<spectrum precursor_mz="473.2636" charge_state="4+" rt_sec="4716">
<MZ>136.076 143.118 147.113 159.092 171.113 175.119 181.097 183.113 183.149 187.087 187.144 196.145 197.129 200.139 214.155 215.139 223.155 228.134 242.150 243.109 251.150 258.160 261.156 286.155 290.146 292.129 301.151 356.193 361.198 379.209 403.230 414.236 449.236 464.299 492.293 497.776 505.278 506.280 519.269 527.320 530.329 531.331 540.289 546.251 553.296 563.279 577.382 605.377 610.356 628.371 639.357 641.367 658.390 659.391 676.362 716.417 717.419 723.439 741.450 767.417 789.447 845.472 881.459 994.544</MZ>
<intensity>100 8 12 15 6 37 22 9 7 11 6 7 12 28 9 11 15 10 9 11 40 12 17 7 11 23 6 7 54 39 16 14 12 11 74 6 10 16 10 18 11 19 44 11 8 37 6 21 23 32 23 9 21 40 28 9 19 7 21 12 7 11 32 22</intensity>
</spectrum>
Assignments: 175.12 y1 +R, 290.15 y2 +D, 403.23 y3 +L, 540.29 y4 +H, 639.36 y5 +V, 767.42 y6 +Q, 881.46 y7 +N, 994.54 y8 +I, 497.78 y8++, 251.15 b2 +HL, 379.21 b3 +Q, 492.29 b4 +I, 605.38 b5 +I, 553.30 y9-NH3++, 361.20 b3-H2O, 223.16 a2, 464.30 a4, 577.38 a5, 200.14 internal IN-CO, 214.16 internal LQ-CO, 228.13 internal IN, 242.15 internal LQ, 243.11 internal NQ, 292.13 internal YQ, 356.19 internal QIN, 136.08 immonium Y
Best hit: HLQIIYQINQVHLDR
Certainty: very high
Mods: none
Chemical formula: C85H136N26O23
Mass error: -1.0 ppm
Matched intensity: 55%
Bonds covered: 12 of 14
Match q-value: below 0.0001
Protein: Alpha-1,4 glucan phosphorylase (pygl, A0A8C4IMS3)
Protein positions: 437-451
Taxon: Dicentrarchus labrax
Order not shown by the fragments: H1-L2, Y6-Q7
Probable second peptide in the scan: KGDILTLLNSTNK [z=3] - 147.11 y1, 261.16 y2, 301.15 b3, 414.24 b4, 449.24 y4, 527.32 b5, 563.28 y5, 628.37 b6, 676.36 y6, 741.45 b7, 789.45 y7

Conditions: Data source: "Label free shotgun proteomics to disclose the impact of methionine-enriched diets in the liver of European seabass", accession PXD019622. The biological material was derived from Dicentrarchus labrax. Experimental condition: material: liver; time: 85 days of feeding. Protease for the digest: trypsin. MS used: Q Exactive.